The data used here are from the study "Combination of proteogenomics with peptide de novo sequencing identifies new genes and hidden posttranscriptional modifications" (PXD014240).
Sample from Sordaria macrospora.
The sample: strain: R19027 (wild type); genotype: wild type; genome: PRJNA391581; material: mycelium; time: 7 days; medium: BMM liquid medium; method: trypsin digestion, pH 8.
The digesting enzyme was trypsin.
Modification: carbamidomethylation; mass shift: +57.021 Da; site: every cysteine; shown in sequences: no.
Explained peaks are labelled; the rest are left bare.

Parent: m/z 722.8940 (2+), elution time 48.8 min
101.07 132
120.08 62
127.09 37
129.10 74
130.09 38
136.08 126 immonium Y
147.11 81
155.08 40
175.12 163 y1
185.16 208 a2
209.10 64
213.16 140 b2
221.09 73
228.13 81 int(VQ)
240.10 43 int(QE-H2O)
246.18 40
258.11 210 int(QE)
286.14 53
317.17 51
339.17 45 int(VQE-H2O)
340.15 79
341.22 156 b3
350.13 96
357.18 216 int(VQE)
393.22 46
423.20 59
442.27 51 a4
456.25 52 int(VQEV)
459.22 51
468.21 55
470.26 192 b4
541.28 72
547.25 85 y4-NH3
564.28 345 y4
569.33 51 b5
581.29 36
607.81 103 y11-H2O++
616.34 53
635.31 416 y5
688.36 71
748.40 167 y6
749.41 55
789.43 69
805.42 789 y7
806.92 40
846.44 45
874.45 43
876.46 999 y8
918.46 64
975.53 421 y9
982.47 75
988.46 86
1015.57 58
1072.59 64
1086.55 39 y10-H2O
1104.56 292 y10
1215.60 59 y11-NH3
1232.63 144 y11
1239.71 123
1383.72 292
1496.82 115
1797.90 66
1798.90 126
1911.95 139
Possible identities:
1) IVQEVAGLAPYER (almost certain, 99%)
PTMs: none; Elemental formula: C65H105N17O20; Calculated mass: 1443.7722 Da; Error: +0.9 ppm; Share of listed intensity explained: 66%; Bond coverage: 9 of 12; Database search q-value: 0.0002; Protein match: 60S ribosomal protein L36 (SMACR_04580, A0A8S9A4U4); Residues: 45-57; Taxon: Sordaria macrospora; Peptide ends: one end was not made by the enzyme